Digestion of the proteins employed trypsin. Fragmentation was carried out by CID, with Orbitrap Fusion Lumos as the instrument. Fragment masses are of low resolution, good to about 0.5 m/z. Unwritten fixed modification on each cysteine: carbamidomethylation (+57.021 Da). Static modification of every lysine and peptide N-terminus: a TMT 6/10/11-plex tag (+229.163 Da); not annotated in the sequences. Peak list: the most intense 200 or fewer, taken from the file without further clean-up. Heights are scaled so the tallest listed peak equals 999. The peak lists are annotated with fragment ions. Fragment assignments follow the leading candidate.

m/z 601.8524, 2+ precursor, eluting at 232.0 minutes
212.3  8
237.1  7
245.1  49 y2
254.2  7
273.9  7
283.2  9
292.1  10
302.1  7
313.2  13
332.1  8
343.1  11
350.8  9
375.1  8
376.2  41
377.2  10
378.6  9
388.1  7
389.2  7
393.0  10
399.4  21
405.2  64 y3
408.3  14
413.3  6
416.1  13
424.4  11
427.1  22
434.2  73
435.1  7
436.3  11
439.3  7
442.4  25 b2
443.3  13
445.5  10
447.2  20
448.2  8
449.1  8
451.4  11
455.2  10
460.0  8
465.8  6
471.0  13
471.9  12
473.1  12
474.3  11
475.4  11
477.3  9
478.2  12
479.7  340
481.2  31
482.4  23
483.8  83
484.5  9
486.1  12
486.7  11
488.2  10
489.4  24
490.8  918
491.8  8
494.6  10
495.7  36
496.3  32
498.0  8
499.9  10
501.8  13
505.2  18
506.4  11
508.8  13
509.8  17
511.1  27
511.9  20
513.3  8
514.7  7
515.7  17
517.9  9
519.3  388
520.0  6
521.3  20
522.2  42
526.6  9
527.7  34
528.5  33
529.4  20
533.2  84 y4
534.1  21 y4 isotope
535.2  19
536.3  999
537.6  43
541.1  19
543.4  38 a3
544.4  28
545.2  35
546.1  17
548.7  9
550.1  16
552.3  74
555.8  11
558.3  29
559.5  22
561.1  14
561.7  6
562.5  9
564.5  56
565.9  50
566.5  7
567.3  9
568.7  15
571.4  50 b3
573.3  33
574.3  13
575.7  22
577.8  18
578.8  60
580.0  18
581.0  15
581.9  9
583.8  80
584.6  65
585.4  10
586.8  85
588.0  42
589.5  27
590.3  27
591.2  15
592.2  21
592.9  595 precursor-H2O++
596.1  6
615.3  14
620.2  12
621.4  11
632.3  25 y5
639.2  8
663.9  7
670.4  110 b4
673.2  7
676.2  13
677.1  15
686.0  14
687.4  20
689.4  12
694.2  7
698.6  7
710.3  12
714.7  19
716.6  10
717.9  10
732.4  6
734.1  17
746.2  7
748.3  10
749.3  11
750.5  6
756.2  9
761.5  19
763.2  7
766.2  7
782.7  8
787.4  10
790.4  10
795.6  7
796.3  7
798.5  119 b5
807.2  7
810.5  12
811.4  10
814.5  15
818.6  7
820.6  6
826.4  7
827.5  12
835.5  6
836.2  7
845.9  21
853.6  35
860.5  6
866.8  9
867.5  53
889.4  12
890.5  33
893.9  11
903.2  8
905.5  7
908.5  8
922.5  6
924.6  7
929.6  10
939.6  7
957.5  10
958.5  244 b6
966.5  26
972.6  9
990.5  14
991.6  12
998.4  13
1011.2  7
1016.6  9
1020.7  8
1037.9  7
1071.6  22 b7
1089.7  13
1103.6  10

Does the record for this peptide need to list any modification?
No, nothing to report.

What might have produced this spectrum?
{"LVEVQCLL": "99%"}

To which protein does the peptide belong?
Stalled ribosome sensor GCN1 (Gcn1, F1LRI5), residues 142 to 149.

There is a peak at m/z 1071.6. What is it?
The annotation at m/z 1071.6 is b7, which stands for the first 7 residues (LVEVQCL), charge 1+.

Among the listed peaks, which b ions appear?
b2, b3, b4, b5, b6 and b7.

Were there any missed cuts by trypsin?
Count: 0.